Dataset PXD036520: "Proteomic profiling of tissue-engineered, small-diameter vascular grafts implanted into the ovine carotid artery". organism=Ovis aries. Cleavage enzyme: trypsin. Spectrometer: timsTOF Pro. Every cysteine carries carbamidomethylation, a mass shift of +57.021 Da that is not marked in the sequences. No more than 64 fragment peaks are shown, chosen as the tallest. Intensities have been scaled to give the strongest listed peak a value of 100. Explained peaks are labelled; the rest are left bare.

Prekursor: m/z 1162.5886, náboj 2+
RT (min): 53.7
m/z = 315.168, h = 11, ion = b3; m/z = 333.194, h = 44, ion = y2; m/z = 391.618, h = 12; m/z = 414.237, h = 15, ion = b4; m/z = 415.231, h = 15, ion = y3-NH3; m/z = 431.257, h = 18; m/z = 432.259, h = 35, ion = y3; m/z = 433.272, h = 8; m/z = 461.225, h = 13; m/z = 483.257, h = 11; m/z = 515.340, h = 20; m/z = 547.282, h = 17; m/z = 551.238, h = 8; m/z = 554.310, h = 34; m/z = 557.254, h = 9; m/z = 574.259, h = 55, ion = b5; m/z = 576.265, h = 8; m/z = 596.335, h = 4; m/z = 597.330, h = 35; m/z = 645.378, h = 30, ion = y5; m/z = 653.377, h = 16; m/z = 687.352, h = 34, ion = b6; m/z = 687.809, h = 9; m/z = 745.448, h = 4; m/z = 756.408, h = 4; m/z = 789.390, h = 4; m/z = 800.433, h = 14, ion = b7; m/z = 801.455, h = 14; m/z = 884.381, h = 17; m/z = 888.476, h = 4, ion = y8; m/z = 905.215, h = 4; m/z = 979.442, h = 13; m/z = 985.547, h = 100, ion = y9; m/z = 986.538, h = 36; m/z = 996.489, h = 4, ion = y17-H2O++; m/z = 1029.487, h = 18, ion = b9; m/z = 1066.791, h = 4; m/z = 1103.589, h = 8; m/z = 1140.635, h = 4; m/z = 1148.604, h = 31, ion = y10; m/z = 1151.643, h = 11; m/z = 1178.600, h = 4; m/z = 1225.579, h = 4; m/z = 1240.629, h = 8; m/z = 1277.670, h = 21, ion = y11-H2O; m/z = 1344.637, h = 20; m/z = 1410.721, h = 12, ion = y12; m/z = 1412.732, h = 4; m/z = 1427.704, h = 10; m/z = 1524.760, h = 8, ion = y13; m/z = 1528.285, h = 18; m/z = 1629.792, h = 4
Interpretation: [+43.0058]-ATVVCLINDFYPGSVNVVWK 90%
Modifications: carbamylation on the N-terminus | Calculated monoisotopic mass: 2323.1671 Da | Explained intensity: 52% | Bond coverage: 13 of 19 | Protein match: Uncharacterized protein (A0AC11CP05) | Measured neutral mass: 2323.163 Da